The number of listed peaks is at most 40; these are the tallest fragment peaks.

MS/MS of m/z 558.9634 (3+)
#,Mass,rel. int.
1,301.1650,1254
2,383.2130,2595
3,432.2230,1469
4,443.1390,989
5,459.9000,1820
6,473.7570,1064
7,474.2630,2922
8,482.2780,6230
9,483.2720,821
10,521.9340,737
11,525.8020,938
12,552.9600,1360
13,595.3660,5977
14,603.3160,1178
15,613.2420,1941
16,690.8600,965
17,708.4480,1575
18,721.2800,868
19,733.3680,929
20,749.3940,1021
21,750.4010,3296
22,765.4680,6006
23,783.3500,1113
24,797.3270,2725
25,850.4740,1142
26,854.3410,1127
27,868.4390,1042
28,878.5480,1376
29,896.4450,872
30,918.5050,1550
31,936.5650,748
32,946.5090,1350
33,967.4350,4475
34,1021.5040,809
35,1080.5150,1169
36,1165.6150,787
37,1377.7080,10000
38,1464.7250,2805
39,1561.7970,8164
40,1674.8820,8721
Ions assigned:
m/z 383.2130: y3
m/z 443.1390: int. PDDD
m/z 482.2780: y4
m/z 525.8020: y10^2+
m/z 552.9600: prec-H2O^3+
m/z 595.3660: y5
m/z 613.2420: int. PDDDGL
m/z 708.4480: y6
m/z 765.4680: y7
m/z 797.3270: b8
m/z 878.5480: y8
m/z 967.4350: b10
m/z 1080.5150: b11
m/z 1165.6150: y11
m/z 1377.7080: y13
m/z 1464.7250: y14
m/z 1561.7970: y15
m/z 1674.8820: prec
Likeliest peptide: LPSPDDDGLGLLVHAR
Estimated confidence: 99%
Modifications: none | Molecular formula: C73H119N21O24 | Explained intensity: 71% | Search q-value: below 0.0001 | Source protein: BTB domain-containing protein (PDIGIT_LOCUS10310, A0A9W4UJ93) | Protein's organism: Periconia digitata | Precursor neutral mass: 1673.868 Da | Residues the ladder does not order: P4-D5, D7-G8, H14-R16

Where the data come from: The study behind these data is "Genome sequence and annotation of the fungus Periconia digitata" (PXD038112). Species: Periconia digitata. Conditions of this sample: strain: Y3 (CNCM I-4278); material: mycelium. Digestion of the proteins employed trypsin. The instrument was timsTOF Pro.